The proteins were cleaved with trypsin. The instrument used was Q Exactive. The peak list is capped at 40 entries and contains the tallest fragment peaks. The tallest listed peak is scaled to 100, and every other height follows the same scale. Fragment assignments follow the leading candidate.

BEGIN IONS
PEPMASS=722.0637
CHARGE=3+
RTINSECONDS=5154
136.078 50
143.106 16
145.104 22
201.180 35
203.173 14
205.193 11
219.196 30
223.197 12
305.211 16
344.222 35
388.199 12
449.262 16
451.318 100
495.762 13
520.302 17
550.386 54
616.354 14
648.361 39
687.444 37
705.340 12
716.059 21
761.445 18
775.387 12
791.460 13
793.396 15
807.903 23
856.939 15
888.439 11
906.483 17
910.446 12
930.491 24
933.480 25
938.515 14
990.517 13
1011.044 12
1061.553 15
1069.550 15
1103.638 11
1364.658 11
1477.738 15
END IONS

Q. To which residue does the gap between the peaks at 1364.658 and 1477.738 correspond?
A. A difference of 113.080 is observed; it matches leucine or isoleucine (L/I), residue mass 113.084.

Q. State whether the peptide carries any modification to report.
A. Yes, the peptide carries an iTRAQ 8-plex tag on the N-terminus and an iTRAQ 8-plex tag on K16.

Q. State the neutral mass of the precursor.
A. The value is 2163.169 Da, the product of (m/z − 1.00728) and 3.

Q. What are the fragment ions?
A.
  451.318 y1
  550.386 y2
  687.444 y3
  344.222 y3++
  1103.638 y7
  616.354 y9++
  449.262 b2
  520.302 b3
  648.361 b4
  761.445 b5
  990.517 b8
  1061.553 b9
  1364.658 b12
  1477.738 b13
  807.903 b14++
  716.059 p-H2O+++
  305.211 cleaved tag

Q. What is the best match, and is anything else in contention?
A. [iTRAQ8plex]-GSAQLGDGASESLHVK[iTRAQ8plex] (0.99)

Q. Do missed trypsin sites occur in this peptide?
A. It has none.